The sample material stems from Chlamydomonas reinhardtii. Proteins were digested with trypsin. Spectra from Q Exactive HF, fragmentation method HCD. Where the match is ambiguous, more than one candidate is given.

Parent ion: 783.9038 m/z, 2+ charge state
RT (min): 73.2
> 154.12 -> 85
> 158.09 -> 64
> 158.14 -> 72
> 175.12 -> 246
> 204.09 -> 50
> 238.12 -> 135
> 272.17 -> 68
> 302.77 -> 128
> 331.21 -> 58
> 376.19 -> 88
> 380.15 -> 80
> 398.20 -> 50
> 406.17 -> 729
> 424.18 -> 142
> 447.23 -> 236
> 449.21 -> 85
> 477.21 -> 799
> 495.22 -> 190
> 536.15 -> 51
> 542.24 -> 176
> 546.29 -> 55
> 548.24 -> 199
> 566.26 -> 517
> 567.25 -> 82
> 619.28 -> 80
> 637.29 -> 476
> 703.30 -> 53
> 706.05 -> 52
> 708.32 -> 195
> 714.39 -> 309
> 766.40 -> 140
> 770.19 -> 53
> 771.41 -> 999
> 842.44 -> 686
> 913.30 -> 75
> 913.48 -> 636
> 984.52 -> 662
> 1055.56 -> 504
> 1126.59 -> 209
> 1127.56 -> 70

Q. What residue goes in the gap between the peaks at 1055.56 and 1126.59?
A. Gap: 71.03 | Match: alanine (A) | Residue mass: 71.04

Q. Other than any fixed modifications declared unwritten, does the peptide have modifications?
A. No.

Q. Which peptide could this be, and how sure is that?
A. QGPGTAAAAAGPAVAGSGR, 0.99

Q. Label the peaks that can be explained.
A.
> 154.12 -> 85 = n/a
> 158.09 -> 64 = a2
> 158.14 -> 72 = n/a
> 175.12 -> 246 = y1
> 204.09 -> 50 = n/a
> 238.12 -> 135 = n/a
> 272.17 -> 68 = n/a
> 302.77 -> 128 = n/a
> 331.21 -> 58 = n/a
> 376.19 -> 88 = y4
> 380.15 -> 80 = n/a
> 398.20 -> 50 = internal PGTAA
> 406.17 -> 729 = n/a
> 424.18 -> 142 = b5-NH3
> 447.23 -> 236 = y5
> 449.21 -> 85 = n/a
> 477.21 -> 799 = n/a
> 495.22 -> 190 = b6-NH3
> 536.15 -> 51 = n/a
> 542.24 -> 176 = n/a
> 546.29 -> 55 = y6
> 548.24 -> 199 = n/a
> 566.26 -> 517 = b7-NH3
> 567.25 -> 82 = n/a
> 619.28 -> 80 = n/a
> 637.29 -> 476 = b8-NH3
> 703.30 -> 53 = n/a
> 706.05 -> 52 = n/a
> 708.32 -> 195 = b9-NH3
> 714.39 -> 309 = y8
> 766.40 -> 140 = n/a
> 770.19 -> 53 = n/a
> 771.41 -> 999 = y9
> 842.44 -> 686 = y10
> 913.30 -> 75 = n/a
> 913.48 -> 636 = y11
> 984.52 -> 662 = y12
> 1055.56 -> 504 = y13
> 1126.59 -> 209 = y14
> 1127.56 -> 70 = n/a

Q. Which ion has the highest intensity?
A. At m/z 771.41: y9, corresponding to the last 9 residues (GPAVAGSGR), charge 1+.